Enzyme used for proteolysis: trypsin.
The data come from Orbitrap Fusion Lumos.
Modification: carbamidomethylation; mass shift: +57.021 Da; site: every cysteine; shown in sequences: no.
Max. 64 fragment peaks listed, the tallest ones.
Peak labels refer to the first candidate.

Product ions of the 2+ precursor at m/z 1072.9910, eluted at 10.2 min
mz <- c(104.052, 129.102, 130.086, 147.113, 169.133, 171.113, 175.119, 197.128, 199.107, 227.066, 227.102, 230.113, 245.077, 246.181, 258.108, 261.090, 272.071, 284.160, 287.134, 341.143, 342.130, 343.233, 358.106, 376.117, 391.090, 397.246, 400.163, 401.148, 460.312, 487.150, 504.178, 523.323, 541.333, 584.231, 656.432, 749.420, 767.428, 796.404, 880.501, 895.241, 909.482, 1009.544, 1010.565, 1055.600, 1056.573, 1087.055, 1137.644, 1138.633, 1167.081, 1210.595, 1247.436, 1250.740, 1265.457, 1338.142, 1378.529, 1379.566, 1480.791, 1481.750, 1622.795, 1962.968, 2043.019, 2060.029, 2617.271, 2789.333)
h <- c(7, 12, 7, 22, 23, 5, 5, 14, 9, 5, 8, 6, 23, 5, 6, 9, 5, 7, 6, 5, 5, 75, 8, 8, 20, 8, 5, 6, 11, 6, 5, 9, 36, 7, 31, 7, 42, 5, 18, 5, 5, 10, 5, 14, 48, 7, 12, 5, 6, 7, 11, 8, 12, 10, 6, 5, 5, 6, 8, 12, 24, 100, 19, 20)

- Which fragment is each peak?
  147.113: y1 +K, 246.181: y2 +V, 343.233: y3 +P, 541.333: y5 +PT, 767.428: y7 +PE, 880.501: y8 +L, 1009.544: y9 +E, 1137.644: y10 +K, 1250.740: y11 +L, 1480.791: y13 +DD, 245.077: b2 +ED, 376.117: b3 +M, 895.241: b7, 1265.457: b10 +LKE, 1378.529: b11 +L, 129.102: y1-H2O, 130.086: y1-NH3, 523.323: y5-H2O, 749.420: y7-H2O, 1622.795: y14-H2O, 227.066: b2-H2O, 358.106: b3-H2O, 487.150: b4-H2O, 1247.436: b10-H2O, 169.133: internal PV-CO, 171.113: internal PT-CO, 197.128: internal PV, 199.107: internal PT, 227.102: internal PE, 261.090: internal ME, 391.090: internal CDD, 504.178: internal CDDL, 104.052: M immonium

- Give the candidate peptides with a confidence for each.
  EDMECDDLKELPEPTPVK 0.99

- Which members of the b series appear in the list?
  b2, b3, b7, b10 and b11.

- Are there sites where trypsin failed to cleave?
  Yes, 1: after K9.

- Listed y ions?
  y1, y2, y3, y5, y7, y8, y9, y10, y11 and y13.

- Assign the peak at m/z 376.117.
  The peak at m/z 376.117 belongs to b3, i.e. the first 3 residues (EDM), charge 1+.